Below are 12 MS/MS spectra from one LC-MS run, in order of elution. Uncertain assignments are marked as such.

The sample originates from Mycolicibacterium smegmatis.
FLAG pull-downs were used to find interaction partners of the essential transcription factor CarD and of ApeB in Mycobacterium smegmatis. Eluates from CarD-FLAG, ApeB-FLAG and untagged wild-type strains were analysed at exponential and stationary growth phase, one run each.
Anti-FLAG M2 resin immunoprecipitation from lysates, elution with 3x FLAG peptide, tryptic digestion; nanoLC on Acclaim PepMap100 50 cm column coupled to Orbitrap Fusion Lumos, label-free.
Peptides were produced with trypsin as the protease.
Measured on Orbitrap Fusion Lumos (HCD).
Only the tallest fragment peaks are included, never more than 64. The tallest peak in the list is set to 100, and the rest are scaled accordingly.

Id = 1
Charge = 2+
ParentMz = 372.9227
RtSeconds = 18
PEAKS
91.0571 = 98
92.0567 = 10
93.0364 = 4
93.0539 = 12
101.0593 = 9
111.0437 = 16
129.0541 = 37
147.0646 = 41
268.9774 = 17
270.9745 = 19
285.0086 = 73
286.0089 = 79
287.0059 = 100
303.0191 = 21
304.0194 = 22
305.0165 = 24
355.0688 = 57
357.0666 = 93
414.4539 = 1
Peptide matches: no reliable match
Observed mass: 743.831 Da

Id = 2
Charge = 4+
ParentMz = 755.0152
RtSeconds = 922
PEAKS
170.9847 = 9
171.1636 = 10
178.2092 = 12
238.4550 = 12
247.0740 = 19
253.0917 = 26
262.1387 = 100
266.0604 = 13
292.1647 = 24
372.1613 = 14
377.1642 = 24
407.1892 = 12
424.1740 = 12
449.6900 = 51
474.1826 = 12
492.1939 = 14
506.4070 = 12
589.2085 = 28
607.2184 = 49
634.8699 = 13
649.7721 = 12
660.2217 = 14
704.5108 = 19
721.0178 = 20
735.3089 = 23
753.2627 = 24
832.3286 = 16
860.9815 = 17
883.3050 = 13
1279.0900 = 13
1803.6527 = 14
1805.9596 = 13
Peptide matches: unknown
Observed mass: 3016.032 Da

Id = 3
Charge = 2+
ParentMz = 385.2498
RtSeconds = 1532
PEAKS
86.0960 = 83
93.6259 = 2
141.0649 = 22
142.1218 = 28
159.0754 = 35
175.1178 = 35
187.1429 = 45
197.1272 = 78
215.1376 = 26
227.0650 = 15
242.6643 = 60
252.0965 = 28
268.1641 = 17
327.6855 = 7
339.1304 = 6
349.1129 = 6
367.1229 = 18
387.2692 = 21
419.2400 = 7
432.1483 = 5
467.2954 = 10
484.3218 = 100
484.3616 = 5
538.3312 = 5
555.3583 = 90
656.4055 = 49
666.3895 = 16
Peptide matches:
  LTAPVIR | fairly high
Molecular formula: C35H64N10O9 | Cleavages seen: 5 of 6 | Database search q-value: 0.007 | Organism: Mycolicibacterium smegmatis | Observed mass: 768.485 Da
Ions assigned: 484.3218 [y4], 555.3583 [y5], 86.0960 [immonium L/I], 197.1272 [b2-H2O], 242.6643 [y4^2+], 656.4055 [y6], 187.1429 [a2], 175.1178 [y1], 215.1376 [b2], 387.2692 [y3], 268.1641 [b3-H2O], 467.2954 [y4-NH3], 538.3312 [y5-NH3]

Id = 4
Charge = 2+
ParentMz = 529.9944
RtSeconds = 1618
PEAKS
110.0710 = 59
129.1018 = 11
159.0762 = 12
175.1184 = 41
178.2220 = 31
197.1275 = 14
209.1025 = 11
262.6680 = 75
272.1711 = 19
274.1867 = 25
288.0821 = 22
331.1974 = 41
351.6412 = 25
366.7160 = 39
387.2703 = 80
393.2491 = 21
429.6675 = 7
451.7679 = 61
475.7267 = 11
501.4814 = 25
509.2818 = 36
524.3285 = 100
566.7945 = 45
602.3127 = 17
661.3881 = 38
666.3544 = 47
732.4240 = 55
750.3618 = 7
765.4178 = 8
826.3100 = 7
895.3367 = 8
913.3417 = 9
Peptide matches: no peptide assigned
Observed mass: 1057.974 Da

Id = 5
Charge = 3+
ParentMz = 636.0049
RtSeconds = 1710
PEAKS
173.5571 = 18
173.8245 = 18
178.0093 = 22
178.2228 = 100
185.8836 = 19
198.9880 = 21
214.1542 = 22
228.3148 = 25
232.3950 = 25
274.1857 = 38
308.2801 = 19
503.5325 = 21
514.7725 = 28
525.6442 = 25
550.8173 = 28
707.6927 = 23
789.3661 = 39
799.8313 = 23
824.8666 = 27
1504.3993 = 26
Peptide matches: no reliable match
Observed mass: 1904.993 Da

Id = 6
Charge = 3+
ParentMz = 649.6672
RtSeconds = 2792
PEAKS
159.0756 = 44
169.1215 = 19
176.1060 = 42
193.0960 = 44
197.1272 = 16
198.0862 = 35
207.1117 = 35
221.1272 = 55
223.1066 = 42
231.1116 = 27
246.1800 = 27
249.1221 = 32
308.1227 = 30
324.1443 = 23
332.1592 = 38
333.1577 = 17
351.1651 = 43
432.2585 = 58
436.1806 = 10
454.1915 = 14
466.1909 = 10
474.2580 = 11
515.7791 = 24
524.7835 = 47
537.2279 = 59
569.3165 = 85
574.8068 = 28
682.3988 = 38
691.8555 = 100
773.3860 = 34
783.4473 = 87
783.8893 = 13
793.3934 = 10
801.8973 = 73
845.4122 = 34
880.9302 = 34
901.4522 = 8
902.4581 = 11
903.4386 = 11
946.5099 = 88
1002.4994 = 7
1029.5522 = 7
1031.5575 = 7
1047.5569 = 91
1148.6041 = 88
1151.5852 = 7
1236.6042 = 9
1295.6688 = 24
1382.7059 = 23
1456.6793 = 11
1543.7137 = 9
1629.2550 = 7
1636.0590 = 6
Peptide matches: no reliable match
Observed mass: 1945.980 Da

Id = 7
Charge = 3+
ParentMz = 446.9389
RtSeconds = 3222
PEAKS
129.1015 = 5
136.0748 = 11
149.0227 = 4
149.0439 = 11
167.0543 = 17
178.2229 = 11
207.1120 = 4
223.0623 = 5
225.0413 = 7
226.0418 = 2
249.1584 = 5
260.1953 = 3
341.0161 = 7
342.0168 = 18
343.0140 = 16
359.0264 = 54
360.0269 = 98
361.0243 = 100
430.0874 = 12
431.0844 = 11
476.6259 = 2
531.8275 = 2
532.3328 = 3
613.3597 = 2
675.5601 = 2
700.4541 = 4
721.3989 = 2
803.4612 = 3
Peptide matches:
  LYSFKDILVLK | medium
Observed mass: 1337.795 Da
Ions assigned: 136.0748 [immonium Y], 129.1015 [y1-H2O], 249.1584 [a2], 700.4541 [y6], 260.1953 [y2], 532.3328 [y9^2+ M+1], 531.8275 [y9^2+], 613.3597 [y10^2+]

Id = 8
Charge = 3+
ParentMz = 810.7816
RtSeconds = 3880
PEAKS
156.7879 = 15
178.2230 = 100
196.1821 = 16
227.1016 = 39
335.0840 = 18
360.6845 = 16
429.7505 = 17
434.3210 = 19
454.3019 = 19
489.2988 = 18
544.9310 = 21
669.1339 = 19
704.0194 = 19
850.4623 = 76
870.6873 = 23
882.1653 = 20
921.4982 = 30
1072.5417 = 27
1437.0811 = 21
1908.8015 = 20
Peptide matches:
  VAILGINYAPEPTGIAPYTTGLAK | low
Observed mass: 2429.323 Da
Ions assigned: 850.4623 [y8], 921.4982 [y9], 454.3019 [b5], 489.2988 [y5]

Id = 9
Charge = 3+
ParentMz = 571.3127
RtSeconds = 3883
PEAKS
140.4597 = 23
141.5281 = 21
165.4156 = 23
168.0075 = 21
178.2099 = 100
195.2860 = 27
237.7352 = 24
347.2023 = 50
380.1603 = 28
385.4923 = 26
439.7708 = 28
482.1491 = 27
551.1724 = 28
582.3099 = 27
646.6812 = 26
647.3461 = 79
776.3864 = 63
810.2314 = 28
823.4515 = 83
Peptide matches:
  LPELLEQLESNVTAR | fairly high
Molecular formula: C74H126N20O26 | Cleavages seen: 4 of 14 | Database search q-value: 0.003 | Organism: Mycolicibacterium smegmatis | Observed mass: 1710.916 Da
Ions assigned: 823.4515 [b7], 647.3461 [y6], 776.3864 [y7], 347.2023 [y3], 582.3099 [internal PELLE]

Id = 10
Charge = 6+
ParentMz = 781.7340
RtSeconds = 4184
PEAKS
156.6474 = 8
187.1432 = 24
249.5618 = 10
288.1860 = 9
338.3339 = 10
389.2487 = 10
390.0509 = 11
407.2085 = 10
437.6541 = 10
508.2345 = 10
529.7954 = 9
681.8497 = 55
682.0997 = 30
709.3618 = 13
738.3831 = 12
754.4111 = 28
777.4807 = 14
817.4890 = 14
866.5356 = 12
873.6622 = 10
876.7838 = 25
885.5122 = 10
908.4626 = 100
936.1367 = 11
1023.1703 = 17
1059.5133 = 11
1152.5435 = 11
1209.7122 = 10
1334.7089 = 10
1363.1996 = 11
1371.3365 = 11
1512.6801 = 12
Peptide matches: unknown
Observed mass: 4684.360 Da

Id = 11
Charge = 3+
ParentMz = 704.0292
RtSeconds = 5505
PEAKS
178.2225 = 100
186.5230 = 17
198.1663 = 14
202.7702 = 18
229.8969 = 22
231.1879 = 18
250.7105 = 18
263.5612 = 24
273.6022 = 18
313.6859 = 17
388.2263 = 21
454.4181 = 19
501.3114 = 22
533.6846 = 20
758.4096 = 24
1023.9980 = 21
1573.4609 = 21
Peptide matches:
  GTDPEAAADALVGLAADALGVGR | low
Observed mass: 2109.066 Da
Ions assigned: 758.4096 [y8], 501.3114 [y5], 388.2263 [y4]

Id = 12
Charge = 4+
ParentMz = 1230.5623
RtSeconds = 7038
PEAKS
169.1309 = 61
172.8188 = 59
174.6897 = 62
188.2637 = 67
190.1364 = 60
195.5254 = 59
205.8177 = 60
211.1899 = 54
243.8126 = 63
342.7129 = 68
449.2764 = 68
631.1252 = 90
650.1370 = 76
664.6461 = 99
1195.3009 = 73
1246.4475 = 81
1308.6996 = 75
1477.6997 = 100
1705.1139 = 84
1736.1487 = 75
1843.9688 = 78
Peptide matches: unidentified
Observed mass: 4918.220 Da